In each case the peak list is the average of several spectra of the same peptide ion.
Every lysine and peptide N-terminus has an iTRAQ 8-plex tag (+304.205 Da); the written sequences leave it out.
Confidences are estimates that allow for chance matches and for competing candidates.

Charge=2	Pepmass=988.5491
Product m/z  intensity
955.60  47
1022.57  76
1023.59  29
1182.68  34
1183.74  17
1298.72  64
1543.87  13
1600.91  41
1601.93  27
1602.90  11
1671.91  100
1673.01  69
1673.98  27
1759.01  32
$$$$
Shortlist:
- AHLVNDVEDVEK (prob. 90%)
Chemical formula: C72[13C]14H142N22[15N]2O28; Theoretical neutral mass: 1975.0836 Da; Bonds covered: 3 of 11; Protein match: Soluble inorganic pyrophosphatase 6, chloroplastic (PPA6, Q9LXC9); Location: 223-234
Fragment matches:
1022.57 y6
1023.59 y6 isotope
1182.68 b8
1183.74 b8 isotope
1600.91 y11
1601.93 y11 isotope

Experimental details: This one is from Arabidopsis thaliana. Dissociation method: CID. Low-resolution MS/MS; allow 0.5 m/z on fragment masses.